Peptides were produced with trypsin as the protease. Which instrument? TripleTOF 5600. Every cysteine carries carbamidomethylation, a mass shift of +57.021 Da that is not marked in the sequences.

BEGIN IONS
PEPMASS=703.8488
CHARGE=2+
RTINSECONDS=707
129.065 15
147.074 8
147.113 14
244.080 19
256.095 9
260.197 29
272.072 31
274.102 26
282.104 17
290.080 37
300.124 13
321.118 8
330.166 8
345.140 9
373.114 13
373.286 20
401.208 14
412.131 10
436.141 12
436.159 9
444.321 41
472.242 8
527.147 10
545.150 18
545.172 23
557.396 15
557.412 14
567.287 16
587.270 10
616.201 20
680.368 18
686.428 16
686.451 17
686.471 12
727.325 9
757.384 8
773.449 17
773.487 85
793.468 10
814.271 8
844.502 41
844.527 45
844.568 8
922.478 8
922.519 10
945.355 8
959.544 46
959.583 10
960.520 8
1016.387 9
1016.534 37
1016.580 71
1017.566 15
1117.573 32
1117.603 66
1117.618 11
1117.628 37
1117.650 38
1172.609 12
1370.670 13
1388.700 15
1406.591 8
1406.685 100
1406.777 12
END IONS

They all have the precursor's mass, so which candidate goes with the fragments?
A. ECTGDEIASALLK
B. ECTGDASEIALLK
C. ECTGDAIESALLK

Answer B: ECTGDASEIALLK. Series b and y, matched ions: 9 for A, 12 for B and 10 for C.

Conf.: almost certain, 99%
What each peak is:
147.11  y(1)
256.10  int. TGD-H2O
260.20  y(2)
272.07  b(2)-H2O
274.10  int. TGD
290.08  b(2)
330.17  int. SEI
345.14  int. TGDA
373.11  b(3)-H2O
373.29  y(3)
444.32  y(4)
545.17  b(5)-H2O
557.40  y(5)
616.20  b(6)-H2O
686.45  y(6)
773.49  y(7)
844.50  y(8)
945.36  b(9)-H2O
959.54  y(9)
1016.39  b(10)-H2O
1016.58  y(10)
1117.60  y(11)
1406.69  prec